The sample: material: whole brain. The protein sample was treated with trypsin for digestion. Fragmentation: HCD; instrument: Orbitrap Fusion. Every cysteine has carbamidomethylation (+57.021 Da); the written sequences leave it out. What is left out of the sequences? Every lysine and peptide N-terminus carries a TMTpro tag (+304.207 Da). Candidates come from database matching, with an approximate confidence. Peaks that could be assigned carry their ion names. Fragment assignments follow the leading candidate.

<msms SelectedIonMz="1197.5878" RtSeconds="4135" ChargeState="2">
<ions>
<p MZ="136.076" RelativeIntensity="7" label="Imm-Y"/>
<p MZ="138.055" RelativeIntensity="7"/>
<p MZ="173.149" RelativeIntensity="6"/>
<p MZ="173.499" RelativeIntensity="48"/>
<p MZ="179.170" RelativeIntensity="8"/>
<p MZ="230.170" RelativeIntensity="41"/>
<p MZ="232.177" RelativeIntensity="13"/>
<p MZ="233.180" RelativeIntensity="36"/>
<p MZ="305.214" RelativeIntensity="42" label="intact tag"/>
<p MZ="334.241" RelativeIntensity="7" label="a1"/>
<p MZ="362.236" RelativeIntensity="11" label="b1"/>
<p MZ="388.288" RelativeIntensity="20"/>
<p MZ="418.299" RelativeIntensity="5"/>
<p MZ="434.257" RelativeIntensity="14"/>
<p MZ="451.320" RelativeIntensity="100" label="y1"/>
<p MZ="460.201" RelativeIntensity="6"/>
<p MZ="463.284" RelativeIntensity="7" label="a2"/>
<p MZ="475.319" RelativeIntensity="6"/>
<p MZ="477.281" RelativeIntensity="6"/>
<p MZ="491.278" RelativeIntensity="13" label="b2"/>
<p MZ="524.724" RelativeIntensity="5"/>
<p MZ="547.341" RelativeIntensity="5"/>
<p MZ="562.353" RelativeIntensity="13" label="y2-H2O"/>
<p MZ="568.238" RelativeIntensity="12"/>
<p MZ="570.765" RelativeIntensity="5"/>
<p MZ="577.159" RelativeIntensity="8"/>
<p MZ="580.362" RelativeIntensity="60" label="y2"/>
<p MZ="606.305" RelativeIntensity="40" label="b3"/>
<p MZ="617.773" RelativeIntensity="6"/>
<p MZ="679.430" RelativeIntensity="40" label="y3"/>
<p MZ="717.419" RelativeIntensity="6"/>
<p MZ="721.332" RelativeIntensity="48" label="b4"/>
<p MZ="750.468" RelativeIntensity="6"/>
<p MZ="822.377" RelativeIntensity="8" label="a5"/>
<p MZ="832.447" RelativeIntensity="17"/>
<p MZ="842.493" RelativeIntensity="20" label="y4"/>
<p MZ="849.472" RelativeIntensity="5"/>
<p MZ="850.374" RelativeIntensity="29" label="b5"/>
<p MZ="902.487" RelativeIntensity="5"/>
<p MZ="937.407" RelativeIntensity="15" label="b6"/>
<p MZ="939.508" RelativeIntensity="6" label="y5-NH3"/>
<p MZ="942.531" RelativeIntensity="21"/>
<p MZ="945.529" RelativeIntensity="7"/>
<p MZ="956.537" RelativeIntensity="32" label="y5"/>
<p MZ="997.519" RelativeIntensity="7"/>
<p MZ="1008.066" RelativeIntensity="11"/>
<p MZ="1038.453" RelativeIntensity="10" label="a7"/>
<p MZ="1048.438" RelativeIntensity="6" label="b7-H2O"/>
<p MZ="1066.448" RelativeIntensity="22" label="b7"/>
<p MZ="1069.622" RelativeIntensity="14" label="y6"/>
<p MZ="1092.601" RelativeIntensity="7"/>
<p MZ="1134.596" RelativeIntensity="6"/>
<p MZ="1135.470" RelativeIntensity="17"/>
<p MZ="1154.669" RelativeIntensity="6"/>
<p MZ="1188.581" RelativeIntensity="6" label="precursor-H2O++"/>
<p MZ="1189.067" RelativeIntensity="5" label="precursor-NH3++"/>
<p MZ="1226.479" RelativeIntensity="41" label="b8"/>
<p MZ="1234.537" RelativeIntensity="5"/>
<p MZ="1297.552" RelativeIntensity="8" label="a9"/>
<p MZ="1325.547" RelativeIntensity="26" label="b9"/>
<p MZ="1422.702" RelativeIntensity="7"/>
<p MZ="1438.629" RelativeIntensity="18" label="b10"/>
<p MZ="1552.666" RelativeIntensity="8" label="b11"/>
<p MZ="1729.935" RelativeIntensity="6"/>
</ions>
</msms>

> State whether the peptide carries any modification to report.
Negative.

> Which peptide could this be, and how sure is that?
GEDDESECVINYVEK
Posterior probability: 0.99
Runners-up: n/a

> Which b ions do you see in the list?
b1, b2, b3, b4, b5, b6, b7, b8, b9, b10 and b11.

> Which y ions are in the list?
y1, y2, y3, y4, y5 and y6.

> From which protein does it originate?
Cytosolic 10-formyltetrahydrofolate dehydrogenase (Aldh1l1, P28037), residues 397 to 411.